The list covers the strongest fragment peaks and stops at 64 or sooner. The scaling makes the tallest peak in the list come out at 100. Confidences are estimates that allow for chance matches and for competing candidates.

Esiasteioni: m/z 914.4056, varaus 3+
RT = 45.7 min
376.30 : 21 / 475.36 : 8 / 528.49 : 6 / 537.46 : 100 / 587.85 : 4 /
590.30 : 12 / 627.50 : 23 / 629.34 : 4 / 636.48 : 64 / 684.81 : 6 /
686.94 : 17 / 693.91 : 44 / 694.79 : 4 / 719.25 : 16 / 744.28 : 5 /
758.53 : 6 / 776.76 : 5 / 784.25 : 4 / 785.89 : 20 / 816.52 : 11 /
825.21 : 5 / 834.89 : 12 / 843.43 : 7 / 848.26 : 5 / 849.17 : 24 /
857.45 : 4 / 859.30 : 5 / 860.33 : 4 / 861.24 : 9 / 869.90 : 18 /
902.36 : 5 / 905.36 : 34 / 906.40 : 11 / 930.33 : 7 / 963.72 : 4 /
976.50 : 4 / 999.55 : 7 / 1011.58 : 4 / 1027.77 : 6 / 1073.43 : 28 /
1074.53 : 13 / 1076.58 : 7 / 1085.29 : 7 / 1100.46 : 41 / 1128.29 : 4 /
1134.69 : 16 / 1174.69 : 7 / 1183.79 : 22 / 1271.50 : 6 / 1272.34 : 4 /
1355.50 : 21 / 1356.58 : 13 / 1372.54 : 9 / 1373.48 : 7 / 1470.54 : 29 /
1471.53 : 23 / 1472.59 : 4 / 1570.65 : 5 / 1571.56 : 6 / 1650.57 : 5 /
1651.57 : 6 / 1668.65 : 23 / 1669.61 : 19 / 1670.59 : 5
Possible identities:
  (+229.16)-QEEGADAS(+79.97)EEDPTPAGEEDVK(+229.16) [very high]
Modified residues: a TMT 6/10/11-plex tag on the N-terminus, phosphorylation on S8 and a TMT 6/10/11-plex tag on K21; Elemental formula: C104[13C]8H176N25[15N]2O50P; Monoisotopic mass: 2740.2006 Da; Mass error: -2.1 ppm; Intensity explained: 80%; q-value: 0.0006; Taxon: Homo sapiens; Neutral mass: 2740.195 Da
Explained peaks:
y_1 +K(+229.16): 376.30
y_2 +V: 475.36
y_3 +D: 590.30
y_4 +E: 719.25
y_6 +GE: 905.36
y_7 +A: 976.50
y_8 +P: 1073.43
y_8^2: 537.46
y_9^2 +T: 587.85
y_10 +P: 1271.50
y_10^2: 636.48
y_11^2 +D: 693.91
y_12^2 +E: 758.53
b_5: 744.28
b_6 +D: 859.30
b_7 +A: 930.33
b_10 +S(+79.97)EE: 1355.50
b_11 +D: 1470.54
b_12^2 +P: 784.25
b_13 +T: 1668.65
b_13^2: 834.89
b_18^2: 1076.58
y_10-H2O^2: 627.50
y_11-H2O^2: 684.81
y_14-H3PO4^2: 857.45
b_10-H3PO4^2: 629.34
b_11-H3PO4: 1372.54
b_11-H3PO4^2: 686.94
b_13-H3PO4: 1570.65
b_13-H2O: 1650.57
b_13-NH3: 1651.57
b_13-H3PO4^2: 785.89
b_15-H3PO4^2: 869.90
b_20-H3PO4^2: 1134.69
a_7: 902.36
b_20^2 or y_20-H2O^2: 1183.79
y_8 iso1: 1074.53
y_10 iso1: 1272.34
b_10 iso1: 1356.58
b_11-H3PO4 iso1: 1373.48
b_11 iso1: 1471.53
b_13-H3PO4 iso1: 1571.56
b_13 iso1: 1669.61

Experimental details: The sample comes from Homo sapiens. Sample details: strain: HEK293T; material: cells; extract: phosphopeptide enrichment (Fe-NTA); fraction: 1. Peptides were produced with trypsin as the protease. The instrument was Orbitrap Fusion Lumos, and the fragmentation method was CID. Fragment masses are of low resolution, good to about 0.5 m/z.